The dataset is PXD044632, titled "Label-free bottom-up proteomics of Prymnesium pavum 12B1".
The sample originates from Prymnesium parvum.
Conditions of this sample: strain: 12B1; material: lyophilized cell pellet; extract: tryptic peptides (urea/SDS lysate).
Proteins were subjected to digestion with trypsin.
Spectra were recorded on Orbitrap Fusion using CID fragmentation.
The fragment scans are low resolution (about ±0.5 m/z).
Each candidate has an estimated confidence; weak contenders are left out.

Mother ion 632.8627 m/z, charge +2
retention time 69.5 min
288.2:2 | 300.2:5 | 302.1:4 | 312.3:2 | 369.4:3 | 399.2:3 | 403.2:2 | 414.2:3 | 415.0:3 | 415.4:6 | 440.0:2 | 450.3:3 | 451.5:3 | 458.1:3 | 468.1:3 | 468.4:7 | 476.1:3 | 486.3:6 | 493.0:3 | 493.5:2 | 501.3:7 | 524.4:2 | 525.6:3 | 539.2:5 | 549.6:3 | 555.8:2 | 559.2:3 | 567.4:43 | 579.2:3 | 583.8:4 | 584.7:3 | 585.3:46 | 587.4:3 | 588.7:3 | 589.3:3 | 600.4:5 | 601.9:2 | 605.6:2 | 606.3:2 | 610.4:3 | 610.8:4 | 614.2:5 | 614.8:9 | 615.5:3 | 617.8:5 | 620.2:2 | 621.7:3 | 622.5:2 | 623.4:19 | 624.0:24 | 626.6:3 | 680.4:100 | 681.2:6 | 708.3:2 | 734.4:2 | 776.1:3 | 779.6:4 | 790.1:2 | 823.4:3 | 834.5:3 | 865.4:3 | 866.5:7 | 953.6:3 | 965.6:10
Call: SKLATIDTFLR (0.55); else LATLHSIGVPEK (0.15)
Another sequence also explains some of the peaks.
Precursor neutral mass: 1263.711 Da
Peak assignments for the leading candidate:
288.2 → y2
865.4 → y7
501.3 → b5
312.3 → b3-NH3
624.0 → parent-H2O 2+